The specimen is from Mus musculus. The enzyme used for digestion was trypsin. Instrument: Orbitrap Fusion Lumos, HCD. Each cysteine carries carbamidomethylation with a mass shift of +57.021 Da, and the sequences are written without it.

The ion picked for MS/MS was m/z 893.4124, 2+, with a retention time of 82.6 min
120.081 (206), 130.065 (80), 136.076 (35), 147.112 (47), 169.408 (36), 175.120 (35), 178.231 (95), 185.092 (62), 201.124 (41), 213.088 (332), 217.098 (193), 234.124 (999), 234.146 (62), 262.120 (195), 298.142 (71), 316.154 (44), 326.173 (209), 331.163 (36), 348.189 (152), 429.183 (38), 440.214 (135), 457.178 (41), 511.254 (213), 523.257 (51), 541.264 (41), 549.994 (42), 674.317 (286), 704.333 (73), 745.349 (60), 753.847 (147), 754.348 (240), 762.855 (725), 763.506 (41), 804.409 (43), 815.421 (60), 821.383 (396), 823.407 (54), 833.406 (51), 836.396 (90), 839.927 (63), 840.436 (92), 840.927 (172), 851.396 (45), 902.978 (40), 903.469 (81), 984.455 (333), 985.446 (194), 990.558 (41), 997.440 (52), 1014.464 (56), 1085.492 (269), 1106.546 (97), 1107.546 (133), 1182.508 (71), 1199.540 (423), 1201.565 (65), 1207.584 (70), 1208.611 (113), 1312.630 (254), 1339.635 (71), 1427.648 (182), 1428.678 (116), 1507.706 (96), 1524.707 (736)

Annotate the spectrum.
F immonium = 120.081, Y immonium = 136.076, y1 = 147.112, PD-CO internal = 185.092, PD internal = 213.088, a2 = 234.124, y2 = 234.146, b2 = 262.120, PDL internal = 326.173, y3-NH3 = 331.163, y3 = 348.189, PDLN internal = 440.214, b4-NH3 = 457.178, y4 = 511.254, PDLNT internal = 541.264, y5 = 674.317, PDLNTY internal = 704.333, y12-H2O^2 = 753.847, y12-NH3^2 = 754.348, y12^2 = 762.855, y6 = 821.383, y13^2 = 836.396, y7 = 984.455, y8 = 1085.492, y9-NH3 = 1182.508, y9 = 1199.540, y10 = 1312.630, y11 = 1427.648, y12 = 1524.707

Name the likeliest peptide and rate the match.
NFPDLNTYFYYNSK (confidence 99%)

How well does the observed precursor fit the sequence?
Taking 893.4096 as the calculated m/z, the error equals +3.2 ppm.

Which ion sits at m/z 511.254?
The peak at m/z 511.254 comes from y4, that is, the last 4 residues (YNSK), charge 1+.